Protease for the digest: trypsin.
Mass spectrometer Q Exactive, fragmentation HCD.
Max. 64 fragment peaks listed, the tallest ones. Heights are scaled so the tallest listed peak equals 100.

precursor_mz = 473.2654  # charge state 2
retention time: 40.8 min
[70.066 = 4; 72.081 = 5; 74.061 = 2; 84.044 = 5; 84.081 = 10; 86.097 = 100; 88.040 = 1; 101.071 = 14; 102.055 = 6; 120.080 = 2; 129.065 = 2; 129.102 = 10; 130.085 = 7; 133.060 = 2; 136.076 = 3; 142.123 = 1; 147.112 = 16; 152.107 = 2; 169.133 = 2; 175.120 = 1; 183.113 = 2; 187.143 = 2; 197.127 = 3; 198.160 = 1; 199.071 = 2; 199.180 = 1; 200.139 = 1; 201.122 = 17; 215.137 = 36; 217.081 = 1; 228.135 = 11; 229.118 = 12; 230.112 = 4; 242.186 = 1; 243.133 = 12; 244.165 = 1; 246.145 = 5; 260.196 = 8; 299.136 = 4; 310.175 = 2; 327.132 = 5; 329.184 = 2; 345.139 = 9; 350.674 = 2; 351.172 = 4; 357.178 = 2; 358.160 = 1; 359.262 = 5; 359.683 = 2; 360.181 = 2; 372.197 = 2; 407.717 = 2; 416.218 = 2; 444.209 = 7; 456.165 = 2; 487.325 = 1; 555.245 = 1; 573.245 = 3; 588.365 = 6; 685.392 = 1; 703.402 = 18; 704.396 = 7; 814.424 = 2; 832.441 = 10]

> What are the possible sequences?
LEDTQVLK [0.99]

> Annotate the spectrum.
72.081: Imm-V | 74.061: Imm-T | 84.044: Imm-E-H2O | 84.081: Imm-K-NH3 | 86.097: Imm-L/I | 88.040: Imm-D | 101.071: Imm-Q | 102.055: Imm-E | 129.102: y1-H2O | 130.085: y1-NH3 | 147.112: y1 | 199.071: int. DT-H2O | 200.139: int. QV-CO | 215.137: a2 | 217.081: int. DT | 228.135: int. QV | 230.112: int. TQ | 242.186: y2-H2O | 243.133: b2 | 244.165: y4(2+) | 260.196: y2 | 327.132: int. DTQ-H2O | 329.184: int. TQV | 345.139: int. DTQ | 358.160: b3 | 359.262: y3 | 407.717: y7-H2O(2+) | 444.209: int. DTQV | 487.325: y4 | 588.365: y5 | 685.392: y6-H2O | 703.402: y6 | 814.424: y7-H2O | 832.441: y7

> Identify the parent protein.
Eukaryotic translation initiation factor 2A (YGR054W, P53235), residues 616 to 623.

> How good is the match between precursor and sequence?
From the calculated m/z, 473.2662, an error of -1.7 ppm follows.

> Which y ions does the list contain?
y1, y2, y3, y4, y5, y6 and y7.